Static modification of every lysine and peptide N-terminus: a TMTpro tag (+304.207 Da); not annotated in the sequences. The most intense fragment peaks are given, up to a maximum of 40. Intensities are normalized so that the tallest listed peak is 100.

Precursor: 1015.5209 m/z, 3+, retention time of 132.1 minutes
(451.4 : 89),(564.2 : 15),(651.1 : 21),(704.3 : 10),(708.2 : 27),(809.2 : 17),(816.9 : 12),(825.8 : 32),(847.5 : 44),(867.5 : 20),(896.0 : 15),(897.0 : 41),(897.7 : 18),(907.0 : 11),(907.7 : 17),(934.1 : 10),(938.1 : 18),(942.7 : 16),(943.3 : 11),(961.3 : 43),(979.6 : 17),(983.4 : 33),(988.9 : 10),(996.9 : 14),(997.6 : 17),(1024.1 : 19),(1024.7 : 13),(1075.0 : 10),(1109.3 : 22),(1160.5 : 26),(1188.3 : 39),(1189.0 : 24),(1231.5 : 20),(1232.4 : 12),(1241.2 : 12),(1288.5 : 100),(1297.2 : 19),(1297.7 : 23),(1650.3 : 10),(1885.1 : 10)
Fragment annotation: 451.4 = y1 | 564.2 = y2 | 651.1 = y3 | 704.3 = b4 | 708.2 = y4 | 809.2 = y5 | 816.9 = b13-18^2+ | 825.8 = b13^2+ | 847.5 = y13^2+ | 867.5 = b5 | 907.7 = b14^2+ | 934.1 = b15-18^2+ | 938.1 = b6 | 942.7 = b15^2+ | 997.6 = y7 | 1024.1 = b16^2+ | 1075.0 = b17^2+ | 1109.3 = b8 | 1160.5 = y8 | 1188.3 = b20-18^2+ | 1231.5 = y9 | 1232.4 = y9 13C | 1241.2 = b21^2+ | 1288.5 = b22-18^2+ | 1297.7 = b22^2+
Candidate: DGNIYAGNQDGQLYAYTSTGSLK
Certainty: 99%
Molecular formula: C121[13C]14H208N30[15N]4O45
Precursor error: +0.8 ppm
Bond coverage: 15 of 22
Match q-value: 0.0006
Observed mass: 3043.541 Da
Order not shown by the fragments: D1-I4, G7-N8, Q9-D10, G11-L13

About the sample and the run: This sample is of Bacillus phage SPO1 origin. Sample conditions: material: phage-infected cell lysate; extract: soluble protein after heat treatment (PISA); multiplexed conditions: buffer control, 3′3′-cGAMP 200 µM, 3′3′-cGG 200 µM; heat gradient 48–58 °C. Digestion of the proteins employed trypsin. For these measurements the instrument was Orbitrap Eclipse and fragmentation was done by CID. The fragment scans are low resolution (about ±0.5 m/z).